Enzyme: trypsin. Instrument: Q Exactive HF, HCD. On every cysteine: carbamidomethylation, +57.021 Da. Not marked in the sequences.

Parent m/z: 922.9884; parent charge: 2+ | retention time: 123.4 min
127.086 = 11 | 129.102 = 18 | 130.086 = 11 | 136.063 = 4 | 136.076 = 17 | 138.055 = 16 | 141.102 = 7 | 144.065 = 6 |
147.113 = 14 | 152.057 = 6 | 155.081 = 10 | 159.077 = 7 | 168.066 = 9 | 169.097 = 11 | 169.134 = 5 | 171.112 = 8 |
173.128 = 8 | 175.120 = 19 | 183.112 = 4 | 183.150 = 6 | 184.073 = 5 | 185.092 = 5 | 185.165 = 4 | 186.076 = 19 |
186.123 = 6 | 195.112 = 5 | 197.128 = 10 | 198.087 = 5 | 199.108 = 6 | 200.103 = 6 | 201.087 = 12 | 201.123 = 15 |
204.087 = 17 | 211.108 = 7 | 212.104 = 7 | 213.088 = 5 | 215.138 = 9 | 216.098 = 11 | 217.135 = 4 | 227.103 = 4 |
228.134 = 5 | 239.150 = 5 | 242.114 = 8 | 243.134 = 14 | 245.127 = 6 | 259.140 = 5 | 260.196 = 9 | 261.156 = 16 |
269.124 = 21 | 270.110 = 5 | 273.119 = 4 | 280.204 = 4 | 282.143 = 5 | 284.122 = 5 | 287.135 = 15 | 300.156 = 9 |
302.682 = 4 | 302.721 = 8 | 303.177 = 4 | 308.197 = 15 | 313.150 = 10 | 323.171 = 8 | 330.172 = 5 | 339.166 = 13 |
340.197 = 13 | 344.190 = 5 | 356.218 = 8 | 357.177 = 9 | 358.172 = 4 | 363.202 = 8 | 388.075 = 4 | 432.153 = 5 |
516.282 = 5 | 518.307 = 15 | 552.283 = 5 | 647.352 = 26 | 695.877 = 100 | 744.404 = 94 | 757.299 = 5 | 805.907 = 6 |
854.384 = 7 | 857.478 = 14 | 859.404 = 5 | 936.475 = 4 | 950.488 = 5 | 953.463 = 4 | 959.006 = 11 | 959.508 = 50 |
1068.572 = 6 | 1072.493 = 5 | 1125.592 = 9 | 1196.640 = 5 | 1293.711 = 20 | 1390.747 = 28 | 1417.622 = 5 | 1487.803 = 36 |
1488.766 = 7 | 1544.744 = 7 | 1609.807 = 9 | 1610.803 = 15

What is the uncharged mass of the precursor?
The calculation (m/z − 1.00728) × 2 returns 1843.962 Da.

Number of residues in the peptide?
A total of 19 residues.

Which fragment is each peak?
175.120,y1
518.307,y4
647.352,y5
857.478,y7
1068.572,y9
1125.592,y10
1196.640,y11
1293.711,y12
1390.747,y13
695.877,y13^2
1487.803,y14
744.404,y14^2
159.077,b2
216.098,b3
287.135,b4
358.172,b5
552.283,b7
198.087,b3-H2O
269.124,b4-H2O
259.140,a4
200.103,internal GAA
323.171,internal PPAG
363.202,internal APPP

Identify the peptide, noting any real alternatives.
ASGAAPPPAGPNPLEPVFR
Confidence: almost certain
Runners-up: n/a

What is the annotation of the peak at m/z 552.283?
m/z 552.283 is assigned as b7, that is, the first 7 residues (ASGAAPP), charge 1+.

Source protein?
Thioredoxin domain-containing protein (CELE_Y55F3AR.2, Q9N357, Caenorhabditis elegans), residues 138 to 156.